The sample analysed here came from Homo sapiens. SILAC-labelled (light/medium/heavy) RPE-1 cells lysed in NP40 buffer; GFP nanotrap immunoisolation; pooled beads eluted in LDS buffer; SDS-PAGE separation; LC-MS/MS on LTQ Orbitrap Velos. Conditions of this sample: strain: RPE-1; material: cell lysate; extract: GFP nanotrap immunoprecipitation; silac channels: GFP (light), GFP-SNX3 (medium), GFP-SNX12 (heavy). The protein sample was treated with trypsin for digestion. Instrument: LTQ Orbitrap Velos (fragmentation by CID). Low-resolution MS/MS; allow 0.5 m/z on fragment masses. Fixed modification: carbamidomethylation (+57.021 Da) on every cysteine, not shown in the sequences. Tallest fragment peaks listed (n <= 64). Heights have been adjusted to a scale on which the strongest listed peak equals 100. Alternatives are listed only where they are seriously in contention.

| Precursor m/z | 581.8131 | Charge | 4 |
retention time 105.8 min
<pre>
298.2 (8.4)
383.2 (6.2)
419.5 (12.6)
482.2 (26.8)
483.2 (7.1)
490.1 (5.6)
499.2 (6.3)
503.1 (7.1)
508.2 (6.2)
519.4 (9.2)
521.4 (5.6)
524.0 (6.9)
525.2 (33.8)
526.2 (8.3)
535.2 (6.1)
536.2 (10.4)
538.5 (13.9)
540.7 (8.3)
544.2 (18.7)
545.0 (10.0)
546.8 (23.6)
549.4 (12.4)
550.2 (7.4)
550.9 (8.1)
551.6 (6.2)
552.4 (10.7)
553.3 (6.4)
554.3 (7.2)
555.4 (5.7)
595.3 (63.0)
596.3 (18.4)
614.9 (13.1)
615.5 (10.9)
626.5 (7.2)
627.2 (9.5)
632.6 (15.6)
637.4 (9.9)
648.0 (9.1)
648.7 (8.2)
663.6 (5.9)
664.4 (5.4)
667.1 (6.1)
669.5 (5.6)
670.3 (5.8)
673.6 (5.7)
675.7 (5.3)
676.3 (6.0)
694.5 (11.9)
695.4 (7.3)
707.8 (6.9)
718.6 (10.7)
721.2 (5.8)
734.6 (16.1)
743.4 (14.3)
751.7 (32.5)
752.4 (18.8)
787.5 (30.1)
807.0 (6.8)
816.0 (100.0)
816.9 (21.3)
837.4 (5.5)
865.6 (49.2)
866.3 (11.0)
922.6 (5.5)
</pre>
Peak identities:
816.0	b14^2
595.3	y5
865.6	b15^2
751.7	y7 or b12^2
787.5	b13^2
482.2	y4
596.3	y5 13C
694.5	y6
637.4	b10^2
298.2	y5^2
483.2	y4 13C
383.2	y3
664.4	y12^2
Likeliest peptide: R[Label:13C(6)15N(4)]K[Label:13C(6)15N(2)]DGVFLYFEDNAGVIVNNK[Label:13C(6)15N(2)], probability 0.90
Molecular formula: C86[13C]18H160N20[15N]8O31 | Calculated mass: 2323.2171 Da | Precursor error: +2.7 ppm | Intensity explained: 42% | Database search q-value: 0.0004 | From protein: Large ribosomal subunit protein uL14 (RPL23, P62829) | Taxon: Homo sapiens | Residues the ladder does not order: R1-Y8, F9-E10, D11-A13, N18-K20